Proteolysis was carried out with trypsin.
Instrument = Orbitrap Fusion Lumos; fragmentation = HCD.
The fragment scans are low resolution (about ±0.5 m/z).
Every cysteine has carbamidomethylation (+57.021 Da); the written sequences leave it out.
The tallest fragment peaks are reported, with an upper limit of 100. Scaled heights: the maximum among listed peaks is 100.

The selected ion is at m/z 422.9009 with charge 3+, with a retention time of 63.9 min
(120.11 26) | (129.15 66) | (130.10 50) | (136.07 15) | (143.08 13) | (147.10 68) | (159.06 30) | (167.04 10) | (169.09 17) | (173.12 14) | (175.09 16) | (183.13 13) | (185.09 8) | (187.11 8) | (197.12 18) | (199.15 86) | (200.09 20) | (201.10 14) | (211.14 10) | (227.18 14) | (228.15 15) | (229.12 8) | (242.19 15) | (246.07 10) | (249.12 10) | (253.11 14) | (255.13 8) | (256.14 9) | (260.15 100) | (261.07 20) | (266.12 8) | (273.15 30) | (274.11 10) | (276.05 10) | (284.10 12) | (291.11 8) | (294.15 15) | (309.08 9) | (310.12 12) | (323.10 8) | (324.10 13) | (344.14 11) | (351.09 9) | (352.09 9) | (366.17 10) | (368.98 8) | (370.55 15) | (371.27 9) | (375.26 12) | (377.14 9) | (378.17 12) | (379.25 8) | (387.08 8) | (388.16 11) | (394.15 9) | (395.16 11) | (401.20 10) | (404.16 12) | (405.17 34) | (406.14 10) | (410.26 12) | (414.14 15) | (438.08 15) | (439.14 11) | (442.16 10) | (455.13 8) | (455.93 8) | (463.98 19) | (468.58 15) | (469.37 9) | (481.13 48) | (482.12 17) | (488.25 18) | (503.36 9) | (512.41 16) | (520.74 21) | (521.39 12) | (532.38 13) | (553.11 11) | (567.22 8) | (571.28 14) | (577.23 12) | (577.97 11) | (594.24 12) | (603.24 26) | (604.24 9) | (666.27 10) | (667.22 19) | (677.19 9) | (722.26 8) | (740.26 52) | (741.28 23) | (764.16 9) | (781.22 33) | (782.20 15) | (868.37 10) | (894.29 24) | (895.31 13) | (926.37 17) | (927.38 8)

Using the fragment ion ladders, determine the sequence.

Precursor (3+) at m/z 422.9009: neutral mass 1265.681 Da.

Beginning at water plus a proton (19.018), read the y ions from the C-terminus:
y1 147.10: +128.08 = K/Q
y2 260.15: +113.05 = L/I
y3 375.26: +115.11 = D
y4 488.25: +112.99 = L/I
y5 603.24: +114.99 = D
y6 740.26: +137.02 = H
y7 926.37: +186.11 = W
Taking the last y ion from MH+ leaves 340.32 = a gap (residues unknown)

These steps get as far as <340.32>WHDLDL(K/Q), leaving the gaps open. L = Leu or Ile.

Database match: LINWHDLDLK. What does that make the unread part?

The gap of 340.32 is LIN, calculated 340.211.
Whole peptide: calculated 1265.677 Da, measured 1265.681.

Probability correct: 99%
What each peak is: {"147.10": "y1", "159.06": "imm W", "199.15": "a2", "227.18": "b2", "260.15": "y2", "323.10": "b3-18", "375.26": "y3", "488.25": "y4", "520.74": "y8^2", "577.23": "y9^2", "603.24": "y5", "604.24": "y5 M+1", "740.26": "y6", "741.28": "y6 M+1", "926.37": "y7", "927.38": "y7 M+1"}